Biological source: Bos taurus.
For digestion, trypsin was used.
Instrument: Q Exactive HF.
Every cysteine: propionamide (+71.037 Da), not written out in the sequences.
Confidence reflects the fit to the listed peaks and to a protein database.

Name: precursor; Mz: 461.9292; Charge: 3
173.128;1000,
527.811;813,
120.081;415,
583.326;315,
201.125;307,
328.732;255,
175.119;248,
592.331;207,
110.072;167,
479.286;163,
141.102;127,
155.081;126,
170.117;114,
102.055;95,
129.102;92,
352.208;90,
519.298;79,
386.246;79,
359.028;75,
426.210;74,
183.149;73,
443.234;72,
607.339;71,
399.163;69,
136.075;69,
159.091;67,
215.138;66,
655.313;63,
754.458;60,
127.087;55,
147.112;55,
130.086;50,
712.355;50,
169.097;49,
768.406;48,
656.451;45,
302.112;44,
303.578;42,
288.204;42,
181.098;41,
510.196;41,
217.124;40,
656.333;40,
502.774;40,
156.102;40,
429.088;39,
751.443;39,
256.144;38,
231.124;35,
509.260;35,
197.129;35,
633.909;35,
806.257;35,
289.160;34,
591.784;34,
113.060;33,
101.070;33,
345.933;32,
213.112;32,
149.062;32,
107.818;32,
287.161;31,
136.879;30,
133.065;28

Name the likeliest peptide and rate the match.
SLEPWDLLVRR - very strong, 99%

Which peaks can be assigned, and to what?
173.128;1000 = a2,
527.811;813 = y8++,
120.081;415 = unassigned,
583.326;315 = y9-H2O++,
201.125;307 = b2,
328.732;255 = y5++,
175.119;248 = y1,
592.331;207 = y9++,
110.072;167 = unassigned,
479.286;163 = y7++,
141.102;127 = unassigned,
155.081;126 = unassigned,
170.117;114 = unassigned,
102.055;95 = imm(E),
129.102;92 = unassigned,
352.208;90 = y8+++,
519.298;79 = y8-NH3++,
386.246;79 = y6++,
359.028;75 = unassigned,
426.210;74 = unassigned,
183.149;73 = unassigned,
443.234;72 = unassigned,
607.339;71 = unassigned,
399.163;69 = internal PWD,
136.075;69 = unassigned,
159.091;67 = imm(W),
215.138;66 = unassigned,
655.313;63 = unassigned,
754.458;60 = y6-NH3,
127.087;55 = unassigned,
147.112;55 = unassigned,
130.086;50 = unassigned,
712.355;50 = unassigned,
169.097;49 = unassigned,
768.406;48 = unassigned,
656.451;45 = y5,
302.112;44 = internal WD,
303.578;42 = unassigned,
288.204;42 = unassigned,
181.098;41 = unassigned,
510.196;41 = unassigned,
217.124;40 = unassigned,
656.333;40 = unassigned,
502.774;40 = unassigned,
156.102;40 = unassigned,
429.088;39 = unassigned,
751.443;39 = unassigned,
256.144;38 = unassigned,
231.124;35 = unassigned,
509.260;35 = unassigned,
197.129;35 = unassigned,
633.909;35 = unassigned,
806.257;35 = unassigned,
289.160;34 = unassigned,
591.784;34 = unassigned,
113.060;33 = unassigned,
101.070;33 = unassigned,
345.933;32 = unassigned,
213.112;32 = unassigned,
149.062;32 = unassigned,
107.818;32 = unassigned,
287.161;31 = unassigned,
136.879;30 = unassigned,
133.065;28 = unassigned